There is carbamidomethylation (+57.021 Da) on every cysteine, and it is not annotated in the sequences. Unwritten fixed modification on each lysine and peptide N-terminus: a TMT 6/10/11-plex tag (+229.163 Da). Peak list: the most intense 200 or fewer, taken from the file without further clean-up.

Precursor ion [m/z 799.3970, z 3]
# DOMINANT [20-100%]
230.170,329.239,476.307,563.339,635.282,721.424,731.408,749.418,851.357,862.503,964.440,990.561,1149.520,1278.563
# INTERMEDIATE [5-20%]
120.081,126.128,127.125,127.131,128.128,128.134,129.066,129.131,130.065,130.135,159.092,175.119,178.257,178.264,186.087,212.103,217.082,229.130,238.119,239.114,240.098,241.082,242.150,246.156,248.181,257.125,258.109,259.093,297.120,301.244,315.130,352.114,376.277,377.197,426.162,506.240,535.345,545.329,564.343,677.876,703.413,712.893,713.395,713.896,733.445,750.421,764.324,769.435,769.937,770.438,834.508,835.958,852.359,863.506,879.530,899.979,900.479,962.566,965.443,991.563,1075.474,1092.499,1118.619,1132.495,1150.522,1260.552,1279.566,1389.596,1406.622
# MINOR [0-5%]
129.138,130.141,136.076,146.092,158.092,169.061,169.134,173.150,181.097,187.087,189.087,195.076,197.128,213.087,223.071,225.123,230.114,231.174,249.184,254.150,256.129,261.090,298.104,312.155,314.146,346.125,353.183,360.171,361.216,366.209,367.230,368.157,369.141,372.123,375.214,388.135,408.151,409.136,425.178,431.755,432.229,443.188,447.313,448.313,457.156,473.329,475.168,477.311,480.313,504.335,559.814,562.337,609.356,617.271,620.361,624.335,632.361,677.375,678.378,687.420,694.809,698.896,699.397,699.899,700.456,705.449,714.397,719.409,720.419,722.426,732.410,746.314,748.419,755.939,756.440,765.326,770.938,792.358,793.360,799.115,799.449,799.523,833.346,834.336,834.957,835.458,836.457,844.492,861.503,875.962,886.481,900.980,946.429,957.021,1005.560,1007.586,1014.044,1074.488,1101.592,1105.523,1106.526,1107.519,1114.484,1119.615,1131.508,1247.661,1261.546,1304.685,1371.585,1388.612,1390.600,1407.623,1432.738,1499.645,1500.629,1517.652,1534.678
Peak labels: 120.081 imm(F) | 126.128 tag reporter | 127.125 tag reporter | 127.131 tag reporter | 128.128 tag reporter | 128.134 tag reporter | 129.131 tag reporter | 129.138 tag reporter | 130.135 tag reporter | 130.141 tag reporter | 158.092 y1-NH3 | 159.092 imm(W) | 175.119 y1 | 186.087 GQ internal | 189.087 SE-CO internal | 217.082 SE internal | 229.130 y2-NH3 | 230.114 QE-CO internal | 230.170 cleaved tag | 231.174 cleaved tag+i | 240.098 QE-H2O internal | 241.082 EE-H2O internal | 242.150 LQ internal | 246.156 y2 | 257.125 QQ internal | 258.109 QE internal | 259.093 EE internal | 261.090 EM internal | 297.120 QEG-H2O internal | 301.244 a1 | 315.130 QEG internal | 329.239 b1 | 346.125 SEE internal | 360.171 y3-NH3 | 377.197 y3 | 388.135 EEE internal | 443.188 QQEG internal | 448.313 a2 | 475.168 SEEE internal | 476.307 b2 | 477.311 b2+i | 506.240 y4 | 535.345 a3 | 545.329 b3-H2O | 563.339 b3 | 564.343 b3+i | 617.271 y5-H2O | 635.282 y5 | 694.809 y12-H2O²⁺ | 721.424 a4 | 722.426 a4+i | 731.408 b4-H2O | 732.410 b4-H2O+i | 746.314 y6-H2O | 749.418 b4 | 750.421 b4+i | 764.324 y6 | 765.326 y6+i | 833.346 y7-H2O | 834.336 y7-NH3 | 834.508 a5 | 844.492 b5-H2O | 851.357 y7 | 852.359 y7+i | 862.503 b5 | 863.506 b5+i | 946.429 y8-H2O | 962.566 a6 | 964.440 y8 | 965.443 y8+i | 990.561 b6 | 991.563 b6+i | 1074.488 y9-H2O | 1075.474 y9-NH3 | 1092.499 y9 | 1101.592 b7-NH3 | 1118.619 b7 | 1119.615 b7+i | 1131.508 y10-H2O | 1132.495 y10-NH3 | 1149.520 y10 | 1150.522 y10+i | 1247.661 b8 | 1260.552 y11-H2O | 1261.546 y11-H2O+i | 1278.563 y11 | 1279.566 y11+i | 1304.685 b9 | 1388.612 y12-H2O | 1389.596 y12-NH3 | 1390.600 y12-NH3+i | 1406.622 y12 | 1407.623 y12+i | 1432.738 b10 | 1517.652 y13-NH3 | 1534.678 y13
Potential peptides:
1. VFSWLQQEGQLSEEEMAR (secure)
Modified residues: only the fixed ones; Order taken from the database: none

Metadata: The sample derives from Cricetulus griseus. RIPA lysis, DTT/iodoacetamide, SP3 cleanup, on-bead trypsin digestion, TMT10plex labelling, pooling, basic reversed-phase fractionation into 24 fractions; nanoLC C18 90 min gradient, Orbitrap Fusion Lumos, data-dependent top-15 HCD MS2. Sample conditions: tmt channels: CHO-K1-IgG cells, CHL-YN-IgG cells, lung tissue (triplicates); fraction: 12. Protein cleavage by trypsin. These are HCD spectra acquired on Orbitrap Fusion Lumos.